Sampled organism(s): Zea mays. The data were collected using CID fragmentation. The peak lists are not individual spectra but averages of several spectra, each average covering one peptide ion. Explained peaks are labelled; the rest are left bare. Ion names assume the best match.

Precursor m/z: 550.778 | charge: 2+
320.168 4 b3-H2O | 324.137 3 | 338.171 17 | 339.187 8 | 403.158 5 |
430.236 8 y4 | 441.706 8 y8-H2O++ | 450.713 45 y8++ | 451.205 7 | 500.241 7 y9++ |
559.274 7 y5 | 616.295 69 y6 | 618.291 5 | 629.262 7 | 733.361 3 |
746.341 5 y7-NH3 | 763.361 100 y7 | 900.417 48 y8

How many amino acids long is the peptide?
10 residues in total.

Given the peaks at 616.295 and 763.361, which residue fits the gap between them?
The match is phenylalanine (F): gap 147.066, residue mass 147.068.

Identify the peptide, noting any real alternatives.
TVHFGEASPR
Confidence in the match: confident

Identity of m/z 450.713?
What appears at m/z 450.713 is y8++, namely the last 8 residues (HFGEASPR), charge 2+.

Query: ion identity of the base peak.
Identity of m/z 763.361: y7 - the last 7 residues (FGEASPR), charge 1+.

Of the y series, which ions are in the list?
y4, y5, y6, y7, y8 and y9.